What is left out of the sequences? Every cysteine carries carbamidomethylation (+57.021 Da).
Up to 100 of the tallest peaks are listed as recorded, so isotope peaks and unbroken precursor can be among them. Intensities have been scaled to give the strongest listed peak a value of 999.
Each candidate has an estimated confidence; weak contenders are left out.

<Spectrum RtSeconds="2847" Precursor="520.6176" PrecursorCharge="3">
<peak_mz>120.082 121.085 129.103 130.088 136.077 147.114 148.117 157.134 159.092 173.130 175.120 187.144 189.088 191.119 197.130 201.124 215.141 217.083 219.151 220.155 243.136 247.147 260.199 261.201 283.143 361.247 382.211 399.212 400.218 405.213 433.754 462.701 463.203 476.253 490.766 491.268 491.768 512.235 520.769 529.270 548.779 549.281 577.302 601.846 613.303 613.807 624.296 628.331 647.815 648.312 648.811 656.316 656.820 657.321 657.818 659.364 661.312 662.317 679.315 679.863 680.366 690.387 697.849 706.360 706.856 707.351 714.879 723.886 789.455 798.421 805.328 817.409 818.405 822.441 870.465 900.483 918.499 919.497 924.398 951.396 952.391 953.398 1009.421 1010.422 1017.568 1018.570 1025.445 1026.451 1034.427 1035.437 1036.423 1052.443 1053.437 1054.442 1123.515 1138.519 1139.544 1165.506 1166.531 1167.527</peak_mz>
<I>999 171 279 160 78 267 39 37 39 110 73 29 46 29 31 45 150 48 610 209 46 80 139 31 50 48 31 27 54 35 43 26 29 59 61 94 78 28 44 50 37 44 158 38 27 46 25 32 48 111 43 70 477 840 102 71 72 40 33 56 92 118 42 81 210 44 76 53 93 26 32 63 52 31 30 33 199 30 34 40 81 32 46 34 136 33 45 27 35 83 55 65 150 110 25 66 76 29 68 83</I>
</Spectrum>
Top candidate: IEN[+0.9840]GKVEVLTATER - 0.99
Chemical formula: C66H114N18O25; Monoisotopic mass: 1558.8203 Da; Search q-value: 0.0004; Measured neutral mass: 1558.831 Da; Order taken from the database: G4-K5, T12-E13
Marked peaks: 175.120 = y1, 215.141 = a2, 243.136 = b2, 405.213 = y3, 476.253 = y4, 577.302 = y5, 601.846 = y11++, 659.364 = y12++, 690.387 = y6, 714.879 = y13-H2O++, 723.886 = y13++, 789.455 = y7, 870.465 = b8, 900.483 = y8-H2O, 918.499 = y8, 919.497 = y8 13C, 1017.568 = y9, 1018.570 = y9 13C

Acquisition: Cleaved with trypsin. Fragmentation: HCD; instrument: Orbitrap Fusion Lumos.